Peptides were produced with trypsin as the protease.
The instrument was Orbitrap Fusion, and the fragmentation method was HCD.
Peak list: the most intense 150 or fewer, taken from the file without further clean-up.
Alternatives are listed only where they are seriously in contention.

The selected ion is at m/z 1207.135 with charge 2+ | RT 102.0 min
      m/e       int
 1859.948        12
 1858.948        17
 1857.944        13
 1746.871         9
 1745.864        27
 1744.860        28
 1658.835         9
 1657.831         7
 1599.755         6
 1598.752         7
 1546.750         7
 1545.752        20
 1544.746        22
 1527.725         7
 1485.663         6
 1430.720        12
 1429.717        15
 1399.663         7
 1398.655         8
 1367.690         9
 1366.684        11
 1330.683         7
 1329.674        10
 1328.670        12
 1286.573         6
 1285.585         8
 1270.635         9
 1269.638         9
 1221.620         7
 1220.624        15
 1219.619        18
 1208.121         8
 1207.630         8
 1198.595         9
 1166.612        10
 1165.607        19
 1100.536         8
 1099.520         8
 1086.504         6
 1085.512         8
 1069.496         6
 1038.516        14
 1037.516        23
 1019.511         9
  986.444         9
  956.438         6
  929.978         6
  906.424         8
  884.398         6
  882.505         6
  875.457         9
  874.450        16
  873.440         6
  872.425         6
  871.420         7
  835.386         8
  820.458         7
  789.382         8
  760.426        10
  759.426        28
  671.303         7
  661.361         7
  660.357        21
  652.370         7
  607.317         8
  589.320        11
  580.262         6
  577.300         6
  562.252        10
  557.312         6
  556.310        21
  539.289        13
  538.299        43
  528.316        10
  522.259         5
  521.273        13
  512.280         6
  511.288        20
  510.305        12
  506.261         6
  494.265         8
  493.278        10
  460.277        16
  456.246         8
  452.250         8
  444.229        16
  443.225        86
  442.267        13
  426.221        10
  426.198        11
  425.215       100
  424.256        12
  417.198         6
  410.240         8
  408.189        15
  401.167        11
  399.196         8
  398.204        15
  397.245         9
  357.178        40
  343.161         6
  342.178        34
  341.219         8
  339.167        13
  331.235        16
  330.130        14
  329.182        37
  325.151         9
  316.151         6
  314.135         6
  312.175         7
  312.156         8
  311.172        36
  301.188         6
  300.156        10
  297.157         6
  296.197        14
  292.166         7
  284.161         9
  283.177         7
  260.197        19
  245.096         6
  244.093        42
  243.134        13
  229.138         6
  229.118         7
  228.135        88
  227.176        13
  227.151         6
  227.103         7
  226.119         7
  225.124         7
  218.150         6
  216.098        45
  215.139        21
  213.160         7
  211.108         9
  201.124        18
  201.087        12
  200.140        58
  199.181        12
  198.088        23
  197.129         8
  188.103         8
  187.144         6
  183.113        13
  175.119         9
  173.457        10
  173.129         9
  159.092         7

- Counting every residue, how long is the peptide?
  21 residues in total.

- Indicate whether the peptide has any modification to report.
  Modifications to report: none.

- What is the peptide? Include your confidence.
  1. NLNTIISIDTYKYDVAEEAIK, probability 99%

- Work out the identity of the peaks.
  173.13 [internal-IS-CO], 183.11 [internal-IS-H2O], 187.14 [internal-TI-CO], 188.10 [internal-NT-CO], 197.13 [internal-TI-H2O], 198.09 [internal-NT-H2O], 199.18 [internal-II-CO], 200.14 [a2+], 201.09 [internal-AE], 201.12 [internal-IS], 211.11 [b2-NH3+], 215.14 [internal-TI], 216.10 [internal-NT], 227.18 [internal-II], 228.14 [b2+], 229.12 [internal-ID], 229.14 [b2+ M+1], 260.20 [y2+], 292.17 [internal-YK], 300.16 [internal-VAE], 311.17 [internal-LNT-H2O], 312.18 [internal-LNT-H2O M+1], 316.15 [internal-SID], 325.15 [b3-NH3+], 329.18 [internal-LNT], 330.13 [internal-AEE], 331.24 [y3+], 342.18 [b3+], 401.17 [internal-AEEA], 417.20 [internal-SIDT], 425.22 [b4-H2O+], 426.20 [b4-NH3+], 426.22 [b4-H2O+ M+1], 442.27 [y4-H2O+], 443.23 [b4+], 444.23 [b4+ M+1], 460.28 [y4+], 506.26 [internal-KYDV], 528.32 [a5+], 538.30 [b5-H2O+], 556.31 [b5+], 557.31 [b5+ M+1], 589.32 [y5+], 652.37 [b6-NH3+], 660.36 [y6+], 661.36 [y6+ M+1], 759.43 [y7+], 760.43 [y7+ M+1], 874.45 [y8+], 875.46 [y8+ M+1], 1019.51 [y9-H2O+], 1037.52 [y9+], 1038.52 [y9+ M+1], 1165.61 [y10+], 1166.61 [y10+ M+1], 1328.67 [y11+], 1329.67 [y11+ M+1], 1330.68 [y11+ M+2], 1429.72 [y12+], 1430.72 [y12+ M+1], 1527.73 [y13-NH3+], 1544.75 [y13+], 1545.75 [y13+ M+1], 1546.75 [y13+ M+2], 1657.83 [y14+], 1658.84 [y14+ M+1], 1744.86 [y15+], 1745.86 [y15+ M+1], 1746.87 [y15+ M+2], 1857.94 [y16+], 1858.95 [y16+ M+1], 1859.95 [y16+ M+2]

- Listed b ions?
  b2, b3, b4 and b5.

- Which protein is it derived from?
  Dihydropteroate synthase (folP, D5RF44), residues 90 to 110.

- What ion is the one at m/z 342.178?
  m/z 342.178 is labelled b3+, which refers to the first 3 residues (NLN), charge 1+.